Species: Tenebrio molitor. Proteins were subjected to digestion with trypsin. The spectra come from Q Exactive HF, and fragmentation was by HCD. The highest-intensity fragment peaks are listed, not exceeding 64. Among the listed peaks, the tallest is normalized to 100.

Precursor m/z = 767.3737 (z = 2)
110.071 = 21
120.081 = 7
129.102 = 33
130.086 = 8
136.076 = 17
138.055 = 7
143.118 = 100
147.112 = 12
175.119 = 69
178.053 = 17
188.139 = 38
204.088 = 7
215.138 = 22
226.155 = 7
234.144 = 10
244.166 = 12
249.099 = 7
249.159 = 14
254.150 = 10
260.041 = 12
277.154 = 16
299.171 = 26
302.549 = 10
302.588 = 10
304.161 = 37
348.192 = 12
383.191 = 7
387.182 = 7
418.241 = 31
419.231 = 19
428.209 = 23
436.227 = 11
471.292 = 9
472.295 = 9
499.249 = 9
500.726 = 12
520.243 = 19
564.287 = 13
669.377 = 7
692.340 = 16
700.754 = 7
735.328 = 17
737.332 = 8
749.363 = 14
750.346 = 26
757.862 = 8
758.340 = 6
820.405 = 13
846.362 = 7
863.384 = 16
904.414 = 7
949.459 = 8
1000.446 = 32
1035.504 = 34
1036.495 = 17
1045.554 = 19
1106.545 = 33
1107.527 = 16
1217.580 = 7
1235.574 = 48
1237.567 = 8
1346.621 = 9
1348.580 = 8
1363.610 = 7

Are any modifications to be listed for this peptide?
Yes, record carbamidomethylation on the N-terminus.

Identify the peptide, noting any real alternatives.
[Carbamidomethyl]-LQEASQQQQFNR
Match probability: 0.85
Could also be: another sequence or form, probability 0.15

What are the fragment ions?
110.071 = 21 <none>
120.081 = 7 <immonium F>
129.102 = 33 <none>
130.086 = 8 <none>
136.076 = 17 <none>
138.055 = 7 <none>
143.118 = 100 <a1>
147.112 = 12 <none>
175.119 = 69 <y1>
178.053 = 17 <none>
188.139 = 38 <none>
204.088 = 7 <none>
215.138 = 22 <none>
226.155 = 7 <none>
234.144 = 10 <none>
244.166 = 12 <none>
249.099 = 7 <none>
249.159 = 14 <none>
254.150 = 10 <none>
260.041 = 12 <none>
277.154 = 16 <none>
299.171 = 26 <b2>
302.549 = 10 <none>
302.588 = 10 <none>
304.161 = 37 <none>
348.192 = 12 <none>
383.191 = 7 <none>
387.182 = 7 <none>
418.241 = 31 <none>
419.231 = 19 <none>
428.209 = 23 <b3>
436.227 = 11 <y3>
471.292 = 9 <none>
472.295 = 9 <none>
499.249 = 9 <b4>
500.726 = 12 <none>
520.243 = 19 <none>
564.287 = 13 <y4>
669.377 = 7 <none>
692.340 = 16 <y5>
700.754 = 7 <none>
735.328 = 17 <none>
737.332 = 8 <none>
749.363 = 14 <none>
750.346 = 26 <none>
757.862 = 8 <none>
758.340 = 6 <none>
820.405 = 13 <y6>
846.362 = 7 <none>
863.384 = 16 <none>
904.414 = 7 <none>
949.459 = 8 <none>
1000.446 = 32 <none>
1035.504 = 34 <y8>
1036.495 = 17 <none>
1045.554 = 19 <none>
1106.545 = 33 <y9>
1107.527 = 16 <none>
1217.580 = 7 <y10-H2O>
1235.574 = 48 <y10>
1237.567 = 8 <none>
1346.621 = 9 <y11-NH3>
1348.580 = 8 <none>
1363.610 = 7 <y11>

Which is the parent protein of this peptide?
Spectrin alpha chain (GEV33_009626, A0A8J6HEM6), residues 678 to 689.